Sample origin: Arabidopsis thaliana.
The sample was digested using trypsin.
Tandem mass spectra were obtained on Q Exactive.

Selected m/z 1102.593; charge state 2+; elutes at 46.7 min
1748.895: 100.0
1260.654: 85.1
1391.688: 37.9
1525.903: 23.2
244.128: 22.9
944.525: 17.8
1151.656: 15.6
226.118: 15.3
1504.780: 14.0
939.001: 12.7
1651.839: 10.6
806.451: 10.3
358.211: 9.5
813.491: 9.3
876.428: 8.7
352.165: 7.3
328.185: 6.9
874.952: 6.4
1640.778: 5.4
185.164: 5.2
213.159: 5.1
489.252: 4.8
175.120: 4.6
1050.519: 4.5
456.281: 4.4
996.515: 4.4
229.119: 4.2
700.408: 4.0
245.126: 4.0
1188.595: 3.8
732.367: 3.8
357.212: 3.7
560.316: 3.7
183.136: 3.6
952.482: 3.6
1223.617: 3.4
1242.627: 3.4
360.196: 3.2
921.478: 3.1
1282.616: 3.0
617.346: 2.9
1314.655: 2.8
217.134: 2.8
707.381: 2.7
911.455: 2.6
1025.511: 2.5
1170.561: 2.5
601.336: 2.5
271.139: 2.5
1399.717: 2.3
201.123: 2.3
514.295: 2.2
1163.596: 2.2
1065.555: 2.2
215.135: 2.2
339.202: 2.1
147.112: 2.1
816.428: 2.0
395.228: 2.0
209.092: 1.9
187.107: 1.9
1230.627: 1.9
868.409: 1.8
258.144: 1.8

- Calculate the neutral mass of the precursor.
  That works out to 2203.171 Da: (m/z − 1.00728) × 2.

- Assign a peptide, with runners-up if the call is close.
  VLDKPFLMPIEDVFSIQGR
ID confidence: 99%

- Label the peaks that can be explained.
  m/z 175.12: y1
m/z 185.16: a2
m/z 201.12: internal-SI
m/z 213.16: b2
m/z 217.13: internal-PF-CO
m/z 229.12: internal-LD
m/z 244.13: internal-DK
m/z 245.13: internal-PF
m/z 328.19: b3
m/z 357.21: internal-LDK
m/z 358.21: internal-PFL
m/z 360.20: y3
m/z 456.28: b4
m/z 489.25: internal-PFLM
m/z 560.32: y5
m/z 700.41: b6
m/z 707.38: y6
m/z 806.45: y7
m/z 813.49: b7
m/z 874.95: y15++
m/z 921.48: y8
m/z 939.00: y16++
m/z 944.53: b8
m/z 996.52: y17++
m/z 1050.52: y9
m/z 1163.60: y10
m/z 1260.65: y11
m/z 1391.69: y12
m/z 1504.78: y13
m/z 1651.84: y14
m/z 1748.90: y15

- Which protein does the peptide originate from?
  Elongation factor Tu, mitochondrial (TUFA, Q9ZT91), residues 263 to 281; it is shared, with other genes numbering 3.

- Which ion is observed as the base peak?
  The ion y15 accounts for m/z 1748.895: the last 15 residues (PFLMPIEDVFSIQGR), charge 1+.